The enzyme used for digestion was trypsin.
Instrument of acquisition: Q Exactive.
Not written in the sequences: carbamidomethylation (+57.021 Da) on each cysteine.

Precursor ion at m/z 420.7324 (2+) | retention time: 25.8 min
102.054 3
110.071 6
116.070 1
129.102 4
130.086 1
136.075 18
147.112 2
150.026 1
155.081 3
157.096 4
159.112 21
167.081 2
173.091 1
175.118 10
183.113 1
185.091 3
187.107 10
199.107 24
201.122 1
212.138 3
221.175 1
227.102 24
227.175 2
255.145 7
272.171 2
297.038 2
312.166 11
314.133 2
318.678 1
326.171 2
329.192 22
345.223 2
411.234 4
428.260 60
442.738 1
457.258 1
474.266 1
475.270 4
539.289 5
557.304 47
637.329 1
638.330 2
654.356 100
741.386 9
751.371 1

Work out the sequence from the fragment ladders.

With m/z 420.7324 and charge 2+, the precursor has a neutral mass of 839.450 Da.

y-ion ladder, read starting at the C-terminus, from H2O plus a proton (19.018):
y1 175.118: +156.100 = R
y2 272.171: +97.053 = P
y3 329.192: +57.021 = G
y4 428.260: +99.068 = V
y5 557.304: +129.044 = E
y6 654.356: +97.052 = P
y7 741.386: +87.030 = S
Intact peptide (MH+) less the final y ion: 99.07 = V

The assignment is VSPEVGPR, and calculation gives its mass as 839.450 Da.

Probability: 99%
Fragment annotation:
  175.118 y1
  272.171 y2
  329.192 y3
  428.260 y4
  557.304 y5
  654.356 y6
  741.386 y7
  187.107 b2
  255.145 y2-NH3
  312.166 y3-NH3
  411.234 y4-NH3
  539.289 y5-H2O
  637.329 y6-NH3
  318.678 y6-H2O++
  159.112 a2
  129.102 internal VG-CO
  155.081 internal GP
  157.096 internal VG
  167.081 internal SP-H2O
  185.091 internal SP
  199.107 internal PE-CO
  227.102 internal PE
  314.133 internal SPE
  326.171 internal PEV
  102.054 immonium E